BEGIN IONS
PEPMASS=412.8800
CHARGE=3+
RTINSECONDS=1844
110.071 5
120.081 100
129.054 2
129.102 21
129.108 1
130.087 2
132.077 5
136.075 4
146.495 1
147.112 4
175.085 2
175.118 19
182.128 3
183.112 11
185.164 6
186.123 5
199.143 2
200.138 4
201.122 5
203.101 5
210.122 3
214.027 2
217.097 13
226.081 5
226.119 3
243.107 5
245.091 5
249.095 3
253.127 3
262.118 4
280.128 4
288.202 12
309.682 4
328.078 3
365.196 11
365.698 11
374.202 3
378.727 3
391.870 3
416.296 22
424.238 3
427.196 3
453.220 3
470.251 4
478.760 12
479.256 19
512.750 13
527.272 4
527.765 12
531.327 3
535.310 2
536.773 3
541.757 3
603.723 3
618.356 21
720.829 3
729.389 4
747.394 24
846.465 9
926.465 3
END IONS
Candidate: FNQVESDKLR via the M+1 peak - favoured, 75% / FNQ[Deamidated]VESDKLR - outside chance, 15%
The 1 Da shift has two readings: isotope or deamidation.
Protein: Polypeptide N-acetylgalactosaminyltransferase 2 (GALNT2, Q10471)
Protein positions: 104-113
Observed mass: 1235.618 Da (M+1 peak)
What each peak is (top candidate):
120.081: imm. F
175.118: y1
200.138: y3-17^2
243.107: int. NQ
245.091: b2-17
262.118: b2
288.202: y2
309.682: y5^2
365.196: y6-18^2
365.698: y6-18^2 iso1
374.202: y6^2
416.296: y3
478.760: y8-18^2
479.256: y8-17^2
531.327: y4
618.356: y5
729.389: y6-18
747.394: y6
846.465: y7

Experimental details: Species of origin: Homo sapiens. Protein cleavage by trypsin. The method of fragmentation was HCD.